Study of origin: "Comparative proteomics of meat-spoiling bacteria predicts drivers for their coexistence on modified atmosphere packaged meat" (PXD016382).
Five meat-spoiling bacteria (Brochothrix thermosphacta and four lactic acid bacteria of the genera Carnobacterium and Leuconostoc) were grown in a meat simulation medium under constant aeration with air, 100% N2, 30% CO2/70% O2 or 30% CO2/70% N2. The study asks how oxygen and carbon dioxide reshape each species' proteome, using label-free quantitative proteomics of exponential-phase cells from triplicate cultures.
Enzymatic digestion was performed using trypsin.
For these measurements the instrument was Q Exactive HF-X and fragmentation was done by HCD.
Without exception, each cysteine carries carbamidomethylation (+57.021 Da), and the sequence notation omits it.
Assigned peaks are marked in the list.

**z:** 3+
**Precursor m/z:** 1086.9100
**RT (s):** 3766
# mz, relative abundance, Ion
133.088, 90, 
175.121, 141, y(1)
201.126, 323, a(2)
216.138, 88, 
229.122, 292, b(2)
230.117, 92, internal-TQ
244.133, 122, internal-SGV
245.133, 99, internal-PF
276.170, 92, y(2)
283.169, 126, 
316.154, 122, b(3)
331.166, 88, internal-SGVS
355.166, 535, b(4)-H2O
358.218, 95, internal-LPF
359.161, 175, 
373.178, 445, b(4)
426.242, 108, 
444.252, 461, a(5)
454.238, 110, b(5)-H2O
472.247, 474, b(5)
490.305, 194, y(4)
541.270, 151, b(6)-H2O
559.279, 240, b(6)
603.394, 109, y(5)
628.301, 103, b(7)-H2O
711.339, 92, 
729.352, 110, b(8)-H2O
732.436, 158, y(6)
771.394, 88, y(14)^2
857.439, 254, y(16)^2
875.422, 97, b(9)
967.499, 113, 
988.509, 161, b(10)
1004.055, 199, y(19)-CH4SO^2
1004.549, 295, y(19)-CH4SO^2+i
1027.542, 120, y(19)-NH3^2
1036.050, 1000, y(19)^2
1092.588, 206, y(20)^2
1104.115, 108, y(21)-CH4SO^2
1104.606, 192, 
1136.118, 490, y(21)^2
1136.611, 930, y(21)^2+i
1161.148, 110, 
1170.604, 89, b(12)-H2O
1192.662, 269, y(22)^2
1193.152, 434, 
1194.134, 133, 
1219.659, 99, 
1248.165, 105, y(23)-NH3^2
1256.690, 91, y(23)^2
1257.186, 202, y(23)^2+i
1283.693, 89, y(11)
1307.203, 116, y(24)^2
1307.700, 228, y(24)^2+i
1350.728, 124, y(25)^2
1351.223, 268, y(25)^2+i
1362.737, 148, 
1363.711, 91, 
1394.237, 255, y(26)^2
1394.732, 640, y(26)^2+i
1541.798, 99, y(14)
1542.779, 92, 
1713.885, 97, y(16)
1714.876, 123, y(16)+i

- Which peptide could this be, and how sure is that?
  1) DLSGVSSTQISLPFITAGSNGPM[Oxidation]HLEITLTR - secure

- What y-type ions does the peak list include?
  y1, y2, y4, y5, y6, y11, y14, y16, y19, y20, y21, y22, y23, y24, y25 and y26.

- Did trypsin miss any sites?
  Zero missed sites.